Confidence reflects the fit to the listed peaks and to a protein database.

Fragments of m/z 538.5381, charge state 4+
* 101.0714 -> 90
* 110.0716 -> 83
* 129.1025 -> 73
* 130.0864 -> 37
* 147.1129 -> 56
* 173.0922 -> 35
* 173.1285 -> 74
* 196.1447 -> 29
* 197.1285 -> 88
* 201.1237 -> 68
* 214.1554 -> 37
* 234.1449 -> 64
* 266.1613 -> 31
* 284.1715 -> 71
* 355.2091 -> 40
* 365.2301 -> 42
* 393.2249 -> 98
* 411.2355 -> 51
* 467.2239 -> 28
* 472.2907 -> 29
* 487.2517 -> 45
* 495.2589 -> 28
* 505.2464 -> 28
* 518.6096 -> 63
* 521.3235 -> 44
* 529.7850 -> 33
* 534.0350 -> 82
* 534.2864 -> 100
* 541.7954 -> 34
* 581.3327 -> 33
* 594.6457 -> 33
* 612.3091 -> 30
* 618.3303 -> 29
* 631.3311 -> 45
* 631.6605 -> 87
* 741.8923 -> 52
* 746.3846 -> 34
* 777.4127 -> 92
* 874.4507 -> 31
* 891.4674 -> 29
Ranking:
1) QLQDIATLADQRRAAHESK [0.90]
Elemental formula: C89H151N31O31 | Monoisotopic mass: 2150.1192 Da | Explained intensity: 48% | Residues the ladder does not order: Q1-Q3, D4-I5, T7-D10, Q11-E17
Fragment ions:
* 101.0714 -> 90 <a1>
* 110.0716 -> 83 <Imm-H>
* 129.1025 -> 73 <y1-H2O>
* 130.0864 -> 37 <y1-NH3>
* 147.1129 -> 56 <y1>
* 173.0922 -> 35 <y3-H2O++>
* 173.1285 -> 74 <?>
* 196.1447 -> 29 <?>
* 197.1285 -> 88 <?>
* 201.1237 -> 68 <?>
* 214.1554 -> 37 <a2>
* 234.1449 -> 64 <y2>
* 266.1613 -> 31 <?>
* 284.1715 -> 71 <?>
* 355.2091 -> 40 <?>
* 365.2301 -> 42 <?>
* 393.2249 -> 98 <?>
* 411.2355 -> 51 <?>
* 467.2239 -> 28 <b4-H2O>
* 472.2907 -> 29 <?>
* 487.2517 -> 45 <?>
* 495.2589 -> 28 <?>
* 505.2464 -> 28 <?>
* 518.6096 -> 63 <y14+++>
* 521.3235 -> 44 <?>
* 529.7850 -> 33 <?>
* 534.0350 -> 82 <precursor-H2O++++>
* 534.2864 -> 100 <precursor-H2O++++ M+1>
* 541.7954 -> 34 <y9++>
* 581.3327 -> 33 <?>
* 594.6457 -> 33 <y16+++>
* 612.3091 -> 30 <?>
* 618.3303 -> 29 <?>
* 631.3311 -> 45 <?>
* 631.6605 -> 87 <?>
* 741.8923 -> 52 <y13++>
* 746.3846 -> 34 <?>
* 777.4127 -> 92 <y14++>
* 874.4507 -> 31 <?>
* 891.4674 -> 29 <y16++>

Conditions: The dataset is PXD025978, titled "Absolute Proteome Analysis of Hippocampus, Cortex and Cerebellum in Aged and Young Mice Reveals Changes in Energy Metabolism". Biological source: Mus musculus. The digest was prepared with trypsin. Setup: Q Exactive HF, HCD.